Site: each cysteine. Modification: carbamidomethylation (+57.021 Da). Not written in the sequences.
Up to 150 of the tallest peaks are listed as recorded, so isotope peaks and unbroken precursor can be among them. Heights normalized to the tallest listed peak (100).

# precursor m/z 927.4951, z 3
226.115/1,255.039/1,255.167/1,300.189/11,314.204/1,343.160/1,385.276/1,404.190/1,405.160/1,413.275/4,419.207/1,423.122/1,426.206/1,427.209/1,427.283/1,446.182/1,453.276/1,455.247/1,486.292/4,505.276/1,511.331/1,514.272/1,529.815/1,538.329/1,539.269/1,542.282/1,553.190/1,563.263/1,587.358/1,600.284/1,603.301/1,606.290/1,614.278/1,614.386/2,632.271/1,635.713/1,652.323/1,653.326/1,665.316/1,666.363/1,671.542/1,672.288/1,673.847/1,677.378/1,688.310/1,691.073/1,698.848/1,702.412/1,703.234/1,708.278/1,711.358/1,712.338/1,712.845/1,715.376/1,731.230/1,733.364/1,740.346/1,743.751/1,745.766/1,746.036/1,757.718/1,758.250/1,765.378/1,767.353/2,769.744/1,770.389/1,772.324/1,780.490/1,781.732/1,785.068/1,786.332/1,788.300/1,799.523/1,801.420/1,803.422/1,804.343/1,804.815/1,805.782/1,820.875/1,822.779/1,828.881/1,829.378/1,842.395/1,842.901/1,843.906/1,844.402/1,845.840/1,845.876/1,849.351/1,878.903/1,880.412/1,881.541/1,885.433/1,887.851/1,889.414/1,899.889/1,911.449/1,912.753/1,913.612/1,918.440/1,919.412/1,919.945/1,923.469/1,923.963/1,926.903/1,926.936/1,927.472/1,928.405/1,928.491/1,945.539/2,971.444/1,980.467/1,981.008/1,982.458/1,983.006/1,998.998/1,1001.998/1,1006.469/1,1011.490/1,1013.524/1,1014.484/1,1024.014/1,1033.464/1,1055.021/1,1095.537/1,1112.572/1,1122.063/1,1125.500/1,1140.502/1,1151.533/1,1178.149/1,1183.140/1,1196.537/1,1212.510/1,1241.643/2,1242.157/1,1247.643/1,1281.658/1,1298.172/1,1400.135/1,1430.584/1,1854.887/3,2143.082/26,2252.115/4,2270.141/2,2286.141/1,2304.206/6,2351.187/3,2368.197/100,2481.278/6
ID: SVLIPQPSLEDTEQANIM[Oxidation]AIKPELK
Match confidence: 90%
Also possible: -
Chemical formula: C122H206N30O41S
Calculated monoisotopic mass: 2779.4677 Da
Precursor mass error: -1.5 ppm
Source protein: Zona pellucida sperm-binding protein 3 (LOC113072648, A0A6P6MYM3)
Measured neutral mass: 2779.463 Da
Residues the ladder does not order: S1-L3, P5-Q6, P7-L9, E10-D11, T12-N16, M18-I20, P22-K25
Labelled peaks: y21 at 2368.197 | y19 at 2143.082 | b3 at 300.189 | y22 at 2481.278 | y21-CH4SO at 2304.206 | b4 at 413.275 | y4 at 486.292 | y21-NH3 at 2351.187 | y5 at 614.386 | y8 at 945.539 | int(PQPSLE) at 652.323 | a4 at 385.276 | int(PQPSLE) isotope at 653.326 | y16++ isotope at 923.963 | y9++ at 529.815 | y8-CH4SO at 881.541 | y7-H2O at 780.490 | y16++ at 923.469 | y14++ at 801.420 | y12-H2O++ at 677.378

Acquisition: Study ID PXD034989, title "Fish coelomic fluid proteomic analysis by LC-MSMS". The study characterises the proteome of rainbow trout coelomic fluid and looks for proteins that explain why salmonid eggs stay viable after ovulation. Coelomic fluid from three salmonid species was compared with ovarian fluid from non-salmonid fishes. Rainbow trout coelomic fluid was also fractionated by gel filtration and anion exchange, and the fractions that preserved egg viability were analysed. Digest: trypsin. The instrument used was timsTOF Pro.